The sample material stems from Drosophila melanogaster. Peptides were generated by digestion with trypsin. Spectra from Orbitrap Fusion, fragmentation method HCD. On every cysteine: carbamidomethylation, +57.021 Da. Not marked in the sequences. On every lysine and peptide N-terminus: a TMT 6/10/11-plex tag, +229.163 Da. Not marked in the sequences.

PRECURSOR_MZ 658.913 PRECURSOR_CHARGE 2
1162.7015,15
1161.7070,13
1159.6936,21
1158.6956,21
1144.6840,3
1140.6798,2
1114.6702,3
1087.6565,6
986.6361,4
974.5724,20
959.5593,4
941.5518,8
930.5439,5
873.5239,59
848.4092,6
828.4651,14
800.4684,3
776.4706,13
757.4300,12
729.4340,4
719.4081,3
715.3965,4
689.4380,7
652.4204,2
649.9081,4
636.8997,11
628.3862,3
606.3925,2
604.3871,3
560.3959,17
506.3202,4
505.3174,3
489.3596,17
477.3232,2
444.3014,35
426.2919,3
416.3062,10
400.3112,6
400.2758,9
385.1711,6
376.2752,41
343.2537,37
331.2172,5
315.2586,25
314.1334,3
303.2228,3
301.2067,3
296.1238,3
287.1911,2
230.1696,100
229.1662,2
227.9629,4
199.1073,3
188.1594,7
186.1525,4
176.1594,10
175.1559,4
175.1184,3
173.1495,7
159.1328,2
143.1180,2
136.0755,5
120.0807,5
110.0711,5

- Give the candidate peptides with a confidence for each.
  LTPSEALK (99%)

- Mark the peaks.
  199.1073 = internal TP | 230.1696 = tag ion | 296.1238 = internal PSE-H2O | 314.1334 = internal PSE | 315.2586 = a1 | 343.2537 = b1 | 376.2752 = y1 | 385.1711 = internal PSEA | 416.3062 = a2 | 426.2919 = b2-H2O | 444.3014 = b2 | 489.3596 = y2 | 560.3959 = y3 | 628.3862 = b4 | 649.9081 = precursor-H2O++ | 689.4380 = y4 | 729.4340 = a5 | 757.4300 = b5 | 776.4706 = y5 | 800.4684 = a6 | 828.4651 = b6 | 873.5239 = y6 | 941.5518 = b7 | 974.5724 = y7